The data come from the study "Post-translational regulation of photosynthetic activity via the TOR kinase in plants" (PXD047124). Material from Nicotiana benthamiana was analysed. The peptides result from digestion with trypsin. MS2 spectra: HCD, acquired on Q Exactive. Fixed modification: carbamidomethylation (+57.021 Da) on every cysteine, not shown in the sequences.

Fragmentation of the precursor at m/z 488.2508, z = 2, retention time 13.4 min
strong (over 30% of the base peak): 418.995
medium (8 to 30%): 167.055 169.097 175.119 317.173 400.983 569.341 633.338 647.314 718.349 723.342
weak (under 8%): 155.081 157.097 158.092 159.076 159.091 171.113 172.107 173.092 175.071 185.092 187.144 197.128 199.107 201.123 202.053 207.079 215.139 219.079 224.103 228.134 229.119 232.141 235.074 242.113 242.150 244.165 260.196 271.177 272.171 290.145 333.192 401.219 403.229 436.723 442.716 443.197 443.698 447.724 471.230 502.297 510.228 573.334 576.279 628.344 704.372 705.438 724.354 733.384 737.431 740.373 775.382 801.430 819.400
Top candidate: SSPAPTM(+15.99)LR
Confidence: good
Calculated mass: 974.4855 Da
Mass error: +1.6 ppm
Backbone bonds with an ion: 4 of 8
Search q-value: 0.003
Neutral mass: 974.487 Da
Residues whose order the peaks leave open: P5-L8
Ions assigned:
- y1, 175.119
- y5, 633.338
- y5++, 317.173
- y6, 704.372
- y7, 801.430
- y7++, 401.219
- b2, 175.071
- y1-NH3, 158.092
- y2-NH3, 271.177
- y5-CH4SO, 569.341
- y7-CH4SO, 737.431